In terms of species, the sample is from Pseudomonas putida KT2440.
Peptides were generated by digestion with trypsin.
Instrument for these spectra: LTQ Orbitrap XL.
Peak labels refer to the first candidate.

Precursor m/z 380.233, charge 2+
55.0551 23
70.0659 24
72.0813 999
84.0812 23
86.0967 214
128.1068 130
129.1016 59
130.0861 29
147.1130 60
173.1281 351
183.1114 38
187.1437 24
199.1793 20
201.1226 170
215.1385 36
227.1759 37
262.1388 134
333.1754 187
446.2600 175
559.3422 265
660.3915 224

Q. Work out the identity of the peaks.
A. 72.0813 [imm V] | 173.1281 [a2] | 559.3422 [y5] | 660.3915 [y6] | 86.0967 [imm L/I] | 333.1754 [y3] | 446.2600 [y4] | 201.1226 [b2] | 262.1388 [y2] | 147.1130 [y1] | 129.1016 [y1-18] | 183.1114 [b2-18] | 227.1759 [int(LL)] | 215.1385 [int(TL)] | 130.0861 [y1-17] | 187.1437 [int(TL-28)] | 84.0812 [imm K-17] | 199.1793 [int(LL-28)]

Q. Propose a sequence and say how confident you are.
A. VTLLADK
ID confidence: secure

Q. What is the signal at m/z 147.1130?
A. Ion y1 is the peak at m/z 147.1130: the last residue (K), charge 1+.